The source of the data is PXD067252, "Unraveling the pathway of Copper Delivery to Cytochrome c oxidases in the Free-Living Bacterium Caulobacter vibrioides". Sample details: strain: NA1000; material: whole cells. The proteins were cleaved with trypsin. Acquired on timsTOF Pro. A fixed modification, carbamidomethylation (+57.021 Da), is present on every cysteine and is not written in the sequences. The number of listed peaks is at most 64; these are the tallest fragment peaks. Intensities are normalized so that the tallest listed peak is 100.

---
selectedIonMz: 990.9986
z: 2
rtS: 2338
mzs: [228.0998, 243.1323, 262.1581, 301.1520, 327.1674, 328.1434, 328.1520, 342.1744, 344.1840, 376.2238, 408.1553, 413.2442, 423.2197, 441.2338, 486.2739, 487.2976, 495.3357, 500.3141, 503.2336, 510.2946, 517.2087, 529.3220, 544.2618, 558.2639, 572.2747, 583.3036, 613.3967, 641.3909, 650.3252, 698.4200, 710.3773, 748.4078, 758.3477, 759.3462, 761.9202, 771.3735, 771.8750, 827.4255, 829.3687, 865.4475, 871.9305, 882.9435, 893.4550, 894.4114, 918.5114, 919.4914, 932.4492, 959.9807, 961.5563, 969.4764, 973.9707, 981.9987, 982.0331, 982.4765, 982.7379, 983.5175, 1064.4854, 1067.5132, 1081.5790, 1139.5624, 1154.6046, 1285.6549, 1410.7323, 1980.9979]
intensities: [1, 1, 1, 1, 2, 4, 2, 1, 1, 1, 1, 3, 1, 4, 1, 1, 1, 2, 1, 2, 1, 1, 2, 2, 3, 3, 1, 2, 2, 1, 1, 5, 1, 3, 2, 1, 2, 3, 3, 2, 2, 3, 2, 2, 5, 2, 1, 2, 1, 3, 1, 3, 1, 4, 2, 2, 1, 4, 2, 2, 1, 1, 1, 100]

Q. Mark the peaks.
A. b3 (328.1520); y3-NH3 (342.1744); b4-H2O (423.2197); b4 (441.2338); y4 (487.2976); b5 (572.2747); y6 (748.4078); b7 (758.3477); y15^2+ (827.4255); b8 (829.3687); y16-H2O^2+ (882.9435); y8 (918.5114); parent-H2O^2+ (981.9987); parent-NH3^2+ (982.4765); y9 (1081.5790)

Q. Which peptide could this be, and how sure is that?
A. TPEIMADAAYGIFNKPSR
Conf.: confident
Lower-ranked matches: none

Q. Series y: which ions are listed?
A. y4, y6, y8, y9 and y15.

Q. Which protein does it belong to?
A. Short chain dehydrogenase (CCNA_00405, A0A0H3C4I2), residues 217 to 234.